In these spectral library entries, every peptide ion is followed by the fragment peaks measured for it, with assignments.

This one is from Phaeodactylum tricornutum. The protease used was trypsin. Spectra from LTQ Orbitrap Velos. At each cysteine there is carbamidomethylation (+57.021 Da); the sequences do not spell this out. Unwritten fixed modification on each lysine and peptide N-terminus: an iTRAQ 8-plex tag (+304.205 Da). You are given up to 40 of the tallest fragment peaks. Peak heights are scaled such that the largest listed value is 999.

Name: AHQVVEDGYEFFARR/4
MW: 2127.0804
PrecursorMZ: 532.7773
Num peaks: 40
101.071 161 imm. Q
102.055 80 imm. E
110.071 389 imm. H
136.076 151 imm. Y
175.119 109 y1
219.195 90
243.158 84
257.157 193 b2^2+
265.669 234
305.209 143
307.187 194
321.185 999 b3^2+
348.701 71 y5^2+
356.722 123
370.720 315 b4^2+
376.245 578 b1
418.292 80
419.255 249
451.315 529
485.309 112 a2
504.341 259
513.305 434 b2
515.360 71
523.264 450 y8^2+
528.520 470 p-NH3^4+
528.772 428 p-NH3^4+ isotope
548.364 98
564.397 189
580.777 206 y9^2+
584.955 90 y14^3+
585.286 123 y14^3+ isotope
645.299 480 y10^2+
676.394 123
677.484 75
694.833 838 y11^2+
702.444 80
744.367 833 y12^2+
799.883 180 y13-NH3^2+
808.399 367 y13^2+
918.516 151
Match confidence: high, 99%

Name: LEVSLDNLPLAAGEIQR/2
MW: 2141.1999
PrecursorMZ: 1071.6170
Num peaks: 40
143.101 143
145.102 160
175.119 634 y1
183.149 157 internal LP-CO
201.184 425
205.190 161
211.144 125 internal LP
219.194 213
253.080 124
272.172 268
282.181 182 internal PLA
303.177 130 y2
304.227 147
305.209 257
353.215 124 internal PLAA
390.300 170 a1
416.260 286 y3
418.294 989 b1
519.340 187 a2
539.281 212 internal PLAAGE
547.337 999 b2
602.324 154 y5
646.405 322 b3
673.363 198 y6
715.427 149 b4-H2O
733.437 222 b4
744.403 193 y7
937.510 221 y9-NH3
954.539 818 y9
961.547 191 b6
1067.627 162 y10
1075.592 280 b7
1164.632 128 y11-NH3
1181.662 848 y11
1296.691 232 y12
1409.781 131 y13
1496.804 425 y14
1595.872 213 y15
1724.911 221 y16
1838.003 334
Match confidence: fairly high, 90%

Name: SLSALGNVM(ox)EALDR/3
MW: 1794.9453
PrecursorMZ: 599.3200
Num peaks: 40
136.076 421
162.095 170
169.134 169
249.160 232
277.155 365
305.210 131 whole tag
323.196 231
388.744 135
403.220 819
420.706 200
432.246 532
434.252 210
440.220 201
451.315 475
467.309 128
474.268 157 y4
508.339 127
518.621 205
523.810 149
541.290 141
564.400 120
577.988 197 p-CH4SO^3+
593.646 253 p-NH3^3+
597.320 159
603.307 173 y5
663.396 577 b4
679.364 260
708.378 162
726.358 274
750.341 431 y6
776.487 119 b5
805.432 999
833.504 161 b6
840.402 961
841.395 134
947.541 281 b7
963.444 122 y8
1020.476 351 y9
1036.526 122
1081.575 181
Match confidence: high, 99%

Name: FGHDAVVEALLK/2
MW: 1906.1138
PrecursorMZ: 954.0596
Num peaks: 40
110.071 240 imm. H
136.076 163
139.086 291
143.100 212
145.108 278
147.109 228
149.116 311
157.097 192
175.119 204
201.184 932
203.183 468
205.190 606
219.194 634
221.194 327
223.201 397
305.209 404 whole tag
381.158 234
381.193 324
416.714 865
424.282 296 a1
451.315 845 y1
452.280 690 b1
466.249 598 b6^2+
480.223 176
509.299 504 b2
515.781 250 b7^2+
564.398 364 y2
580.304 401 b8^2+
618.364 281 a3
627.288 169
646.357 293 b3
748.517 165 y4
761.384 999 b4
832.421 787 b5
903.496 238 a6
931.487 709 b6
1030.558 335 b7
1159.600 456 b8
1230.637 306 b9
1343.709 167 b10
Match confidence: high, 99%

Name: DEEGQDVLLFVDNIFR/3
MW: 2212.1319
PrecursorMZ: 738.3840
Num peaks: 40
175.119 102 y1
186.087 55 internal GQ
187.107 55
199.181 64 internal LL-CO
219.149 71
219.195 44
227.175 42 internal LL
233.165 62 internal LF-CO
244.092 46 internal QD
261.160 47 internal LF
284.088 60
301.114 99 internal GQD
305.160 36 y2-NH3
305.210 50 whole tag
322.187 93 y2
339.664 40
368.175 43
376.688 37
420.237 148 b1
432.205 35
451.314 38
480.713 51
489.717 240
539.253 74
549.252 72
549.323 217
664.341 321 y5
678.321 301 b3
735.341 113 b4
763.410 414 y6
863.401 129 b5
875.353 36
910.478 796 y7
977.436 61
978.429 999 b6
1023.563 523 y8
1077.497 512 b7
1136.646 314 y9
1190.582 288 b8
1303.654 69 b9
Match confidence: high, 99%

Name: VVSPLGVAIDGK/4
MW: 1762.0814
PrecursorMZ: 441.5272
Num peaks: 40
129.102 99 internal GV-CO
153.108 274
157.097 115 internal GV
157.133 141
166.102 461
173.056 179 internal DG
201.184 117
219.194 174
223.201 140
229.119 96 internal ID
254.672 177 y2^2+
268.165 160 internal PLG
286.687 99
295.693 90
305.209 268 whole tag
312.185 91 y3^2+
335.213 146
339.238 103
344.218 112
355.198 94 internal SPLG
367.233 103 internal PLGV
370.180 253
400.761 117
404.277 880 b1
429.272 257
438.271 187 internal PLGVA
451.315 358 y1
454.266 106
503.346 505 b2
508.336 696 y2
525.300 100
572.368 257 b3-H2O
587.358 125 y9^2+
587.857 203
590.378 378 b3
605.352 216 y3-H2O
623.362 999 y3
736.447 104 y4
807.486 218 y5
857.536 739 b6
Match confidence: high, 99%